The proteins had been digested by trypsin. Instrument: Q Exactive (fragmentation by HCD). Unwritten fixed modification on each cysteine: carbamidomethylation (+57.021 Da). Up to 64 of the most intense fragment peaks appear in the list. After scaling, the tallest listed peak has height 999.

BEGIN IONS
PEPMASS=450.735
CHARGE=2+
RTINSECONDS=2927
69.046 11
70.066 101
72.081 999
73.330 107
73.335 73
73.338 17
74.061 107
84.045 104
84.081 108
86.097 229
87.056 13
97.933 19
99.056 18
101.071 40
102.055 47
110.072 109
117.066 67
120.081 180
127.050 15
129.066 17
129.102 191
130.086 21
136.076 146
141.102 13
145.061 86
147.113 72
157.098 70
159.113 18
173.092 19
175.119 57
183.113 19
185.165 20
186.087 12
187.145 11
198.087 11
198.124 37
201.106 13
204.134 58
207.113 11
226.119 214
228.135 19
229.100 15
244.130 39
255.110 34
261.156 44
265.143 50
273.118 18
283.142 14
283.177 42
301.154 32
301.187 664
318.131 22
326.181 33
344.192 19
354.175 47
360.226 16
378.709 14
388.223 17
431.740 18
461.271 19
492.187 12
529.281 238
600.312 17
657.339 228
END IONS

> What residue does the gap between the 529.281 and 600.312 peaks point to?
The distance between the peaks is 71.031, which fits the residue mass of alanine (A), 71.037.

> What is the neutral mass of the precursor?
Applying (m/z − 1.00728) × 2 yields 899.455 Da.

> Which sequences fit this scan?
GSVGAPMPGK 99%

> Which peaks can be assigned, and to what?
[(147.113, "y1"), (204.134, "y2"), (301.187, "y3"), (529.281, "y5"), (265.143, "y5++"), (600.312, "y6"), (657.339, "y7"), (378.709, "y8++"), (145.061, "b2"), (244.130, "b3"), (301.154, "b4"), (129.102, "y1-H2O"), (130.086, "y1-NH3"), (283.177, "y3-H2O"), (127.050, "b2-H2O"), (226.119, "b3-H2O"), (283.142, "b4-H2O"), (354.175, "b5-H2O"), (117.066, "a2"), (101.071, "int(GA-CO)"), (129.066, "int(GA)"), (157.098, "int(VG)"), (201.106, "int(PM-CO)"), (228.135, "int(VGA)"), (229.100, "int(PM)"), (70.066, "P immonium"), (72.081, "V immonium"), (84.081, "K-NH3 immonium")]

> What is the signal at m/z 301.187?
The ion at m/z 301.187 is y3, corresponding to the last 3 residues (PGK), charge 1+.

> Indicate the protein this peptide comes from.
Pyruvate carboxylase (NEMVEDRAFT_v1g178585, A7RIZ1), residues 1129 to 1138; the same sequence is also encoded elsewhere (other genes: 1).

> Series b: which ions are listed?
b2, b3 and b4.